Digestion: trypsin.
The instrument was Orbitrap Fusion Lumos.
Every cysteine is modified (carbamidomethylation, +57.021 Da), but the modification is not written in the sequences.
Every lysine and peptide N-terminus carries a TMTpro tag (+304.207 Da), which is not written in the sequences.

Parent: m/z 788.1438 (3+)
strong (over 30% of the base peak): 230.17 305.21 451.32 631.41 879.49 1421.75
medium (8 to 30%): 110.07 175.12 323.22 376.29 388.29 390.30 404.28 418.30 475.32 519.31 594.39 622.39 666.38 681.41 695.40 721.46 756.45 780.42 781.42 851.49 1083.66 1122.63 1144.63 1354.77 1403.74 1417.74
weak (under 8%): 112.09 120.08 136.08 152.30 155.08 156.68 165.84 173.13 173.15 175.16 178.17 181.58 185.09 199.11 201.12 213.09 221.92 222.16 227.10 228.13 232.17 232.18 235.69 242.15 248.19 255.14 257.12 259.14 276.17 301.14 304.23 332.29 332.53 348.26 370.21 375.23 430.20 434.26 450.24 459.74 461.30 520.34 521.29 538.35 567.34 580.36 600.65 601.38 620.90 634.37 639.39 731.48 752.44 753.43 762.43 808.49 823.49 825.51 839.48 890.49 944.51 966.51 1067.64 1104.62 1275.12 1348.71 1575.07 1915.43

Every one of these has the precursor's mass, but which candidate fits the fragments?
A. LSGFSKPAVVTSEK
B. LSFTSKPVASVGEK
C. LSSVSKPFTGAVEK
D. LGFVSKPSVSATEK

LGFVSKPSVSATEK, option D. Matched b and y ions per candidate: 5 for A, 4 for B, 3 for C and 12 for D.

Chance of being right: 99%
Ion assignments:
y(1) +K 451.32
y(2) +E 580.36
y(3) +T 681.41
y(4) +A 752.44
y(5) +S 839.48
y(8) +PSV 1122.63
b(1) +L 418.30
b(2) +G 475.32
b(3) +F 622.39
b(4) +V 721.46
b(5) +S 808.49
b(6)²⁺ +K 620.90
y(8)-H2O 1104.62
a(1) 390.30
a(3) 594.39
imm. F 120.08
cleaved tag 305.21